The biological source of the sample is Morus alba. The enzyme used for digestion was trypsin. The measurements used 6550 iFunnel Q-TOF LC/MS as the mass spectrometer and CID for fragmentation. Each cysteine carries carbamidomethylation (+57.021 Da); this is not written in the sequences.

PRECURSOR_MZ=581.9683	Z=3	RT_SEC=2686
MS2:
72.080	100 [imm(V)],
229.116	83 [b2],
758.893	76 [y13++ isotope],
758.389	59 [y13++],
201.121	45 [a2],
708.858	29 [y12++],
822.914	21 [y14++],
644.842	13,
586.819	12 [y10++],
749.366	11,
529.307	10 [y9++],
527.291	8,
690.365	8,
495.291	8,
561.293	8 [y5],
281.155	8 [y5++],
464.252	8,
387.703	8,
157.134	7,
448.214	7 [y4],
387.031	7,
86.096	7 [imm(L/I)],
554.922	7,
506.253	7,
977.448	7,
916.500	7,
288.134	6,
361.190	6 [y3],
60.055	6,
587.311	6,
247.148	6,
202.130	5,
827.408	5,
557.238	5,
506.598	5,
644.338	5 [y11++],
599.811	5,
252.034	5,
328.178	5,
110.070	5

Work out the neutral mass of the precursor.
(m/z − 1.00728) × 3 = 1742.883 Da.

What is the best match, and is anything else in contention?
VEVEDDRVLQISGER
Estimated probability: 0.99

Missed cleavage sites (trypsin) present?
Yes, 1: after R7.